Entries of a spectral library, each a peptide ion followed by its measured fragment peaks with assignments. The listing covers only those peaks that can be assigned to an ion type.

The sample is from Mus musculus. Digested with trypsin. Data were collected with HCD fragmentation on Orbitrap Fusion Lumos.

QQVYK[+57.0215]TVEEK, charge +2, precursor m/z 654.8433
129.102 83 "y1-H2O", 130.086 42 "y1-NH3", 136.076 29 "Imm-Y", 147.113 66 "y1", 201.122 12 "int TV"
239.114 66 "b2-H2O", 240.098 88 "b2-NH3", 257.126 43 "b2", 258.146 77 "y2-H2O", 276.156 63 "y2"
338.184 29 "b3-H2O", 339.168 47 "b3-NH3", 349.190 23 "int YK[+57.0215]", 356.193 13 "b3", 387.190 54 "y3-H2O"
394.204 11 "b6-H2O++", 405.198 33 "y3", 477.253 16 "y7++", 501.245 17 "b4-H2O", 504.267 27 "y4"
508.264 14 "b8-H2O++", 515.283 15 "int K[+57.0215]TVE", 549.304 17 "int VYK[+57.0215]T", 572.790 10 "b9-H2O++", 587.300 13 "y5-H2O"
605.316 72 "y5", 645.839 71 "precursor-H2O++", 686.362 18 "b5-H2O", 788.400 22 "b6-NH3", 790.432 55 "y6"
887.464 13 "b7-NH3", 935.487 13 "y7-H2O", 953.498 100 "y7", 1015.511 23 "b8-H2O", 1016.497 18 "b8-NH3"
1052.561 65 "y8"
Certainty: probable, 90%